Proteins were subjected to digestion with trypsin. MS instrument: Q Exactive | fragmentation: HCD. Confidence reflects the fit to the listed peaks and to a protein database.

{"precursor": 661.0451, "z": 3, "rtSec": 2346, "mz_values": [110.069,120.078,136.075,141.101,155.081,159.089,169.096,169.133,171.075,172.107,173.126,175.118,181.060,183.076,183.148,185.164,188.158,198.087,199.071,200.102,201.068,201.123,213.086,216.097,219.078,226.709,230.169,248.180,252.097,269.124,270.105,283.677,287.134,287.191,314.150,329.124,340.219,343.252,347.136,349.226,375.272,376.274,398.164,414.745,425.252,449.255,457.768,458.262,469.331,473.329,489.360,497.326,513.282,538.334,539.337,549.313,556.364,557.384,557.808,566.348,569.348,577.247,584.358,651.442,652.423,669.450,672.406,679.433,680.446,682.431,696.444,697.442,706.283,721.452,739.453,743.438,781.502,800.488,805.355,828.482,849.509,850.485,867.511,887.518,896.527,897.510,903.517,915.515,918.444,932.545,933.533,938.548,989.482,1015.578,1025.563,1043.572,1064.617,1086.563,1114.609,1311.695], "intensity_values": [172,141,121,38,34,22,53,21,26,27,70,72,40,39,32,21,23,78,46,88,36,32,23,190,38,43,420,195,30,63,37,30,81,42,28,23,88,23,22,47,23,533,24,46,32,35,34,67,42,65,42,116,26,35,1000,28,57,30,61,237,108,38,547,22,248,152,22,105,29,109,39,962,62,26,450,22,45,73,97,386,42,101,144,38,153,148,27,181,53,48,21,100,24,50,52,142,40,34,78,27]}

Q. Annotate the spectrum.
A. 376.274 -> y1 +K[+229.1629] | 539.337 -> y2 +Y | 652.423 -> y3 +I | 739.453 -> y4 +S | 867.511 -> y5 +Q | 938.548 -> y6 +A | 287.191 -> b1 +[+229.1629]-G | 497.326 -> b3 +PL | 584.358 -> b4 +S | 697.442 -> b5 +L | 828.482 -> b6 +M | 915.515 -> b7 +S | 1043.572 -> b8 +Q | 1114.609 -> b9 +A | 721.452 -> y4-H2O | 850.485 -> y5-NH3 | 425.252 -> y5-H2O++ | 566.348 -> b4-H2O | 679.433 -> b5-H2O | 897.510 -> b7-H2O | 1025.563 -> b8-H2O | 1311.695 -> b11-H2O | 469.331 -> a3 | 556.364 -> a4 | 669.450 -> a5 | 800.488 -> a6 | 887.518 -> a7 | 1015.578 -> a8 | 172.107 -> internal-QA-CO | 173.126 -> internal-LS-CO | 198.087 -> internal-SQ-H2O | 200.102 -> internal-QA | 201.068 -> internal-MS-H2O | 201.123 -> internal-LS | 216.097 -> internal-SQ | 219.078 -> internal-MS | 269.124 -> internal-SQA-H2O | 287.134 -> internal-SQA | 329.124 -> internal-MSQ-H2O | 347.136 -> internal-MSQ | 136.075 -> Y immonium | 230.169 -> intact tag | 680.446 -> b5-H2O M+1

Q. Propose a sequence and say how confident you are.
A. [+229.1629]-GPLSLMSQAQSIYK[+229.1629]
Reliability: 0.99
Runners-up: none

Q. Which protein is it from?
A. Eukaryotic aspartyl protease family protein (MOJ9.20, F4K5B9), residues 242 to 255 (shared; other genes: 2).

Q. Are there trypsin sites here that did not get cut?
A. There are none.

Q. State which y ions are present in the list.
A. y1, y2, y3, y4, y5 and y6.

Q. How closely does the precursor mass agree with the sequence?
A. Theoretical m/z = 661.0446, thus error = +0.8 ppm.